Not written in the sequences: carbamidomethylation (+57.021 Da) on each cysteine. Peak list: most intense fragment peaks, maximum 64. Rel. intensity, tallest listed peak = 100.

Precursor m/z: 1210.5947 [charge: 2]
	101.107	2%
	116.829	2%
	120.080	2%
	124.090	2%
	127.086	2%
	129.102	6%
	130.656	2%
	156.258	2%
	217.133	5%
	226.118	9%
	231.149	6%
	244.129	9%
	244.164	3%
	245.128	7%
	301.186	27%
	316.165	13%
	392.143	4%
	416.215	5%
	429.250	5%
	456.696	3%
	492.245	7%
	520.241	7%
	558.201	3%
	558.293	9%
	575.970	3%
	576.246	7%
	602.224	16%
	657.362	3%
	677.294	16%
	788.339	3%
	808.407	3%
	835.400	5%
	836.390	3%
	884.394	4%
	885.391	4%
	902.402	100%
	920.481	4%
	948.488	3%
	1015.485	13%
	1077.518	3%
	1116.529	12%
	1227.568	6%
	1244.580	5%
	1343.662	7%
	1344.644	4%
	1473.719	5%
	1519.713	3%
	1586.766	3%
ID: KDEFPFALEVQTLPQTCDGPK, almost certain
Mods: only the fixed ones | Precursor error: +0.8 ppm | Backbone bonds with an ion: 15 of 20 | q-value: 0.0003 | Precursor neutral mass: 2419.175 Da | Order taken from the database: K1-D2, E3-F4, P5-A7, P20-K21
Matched peaks:
101.107,a1
120.080,imm(F)
129.102,y1-H2O
217.133,int FP-CO
226.118,b2-H2O
244.129,b2
244.164,y2
245.128,int FP
301.186,y3
316.165,int PFA
392.143,int DEF
416.215,y4
429.250,int PFAL
492.245,a4
520.241,b4
558.293,int PFALE
576.246,y5
602.224,int PQTCD
657.362,int PFALEV
677.294,y6
788.339,y7-NH3
808.407,b14^2
835.400,b7
884.394,y8-H2O
885.391,y8-NH3
902.402,y8
920.481,a8
948.488,b8
1015.485,y9
1077.518,b9
1116.529,y10
1227.568,y11-NH3
1244.580,y11
1343.662,y12

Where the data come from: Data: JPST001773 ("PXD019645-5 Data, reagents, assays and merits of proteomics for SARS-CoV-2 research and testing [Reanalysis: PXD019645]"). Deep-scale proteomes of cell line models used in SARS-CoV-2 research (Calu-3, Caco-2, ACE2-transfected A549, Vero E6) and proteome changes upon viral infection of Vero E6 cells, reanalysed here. Digest: trypsin. MS instrument: Orbitrap Fusion Lumos.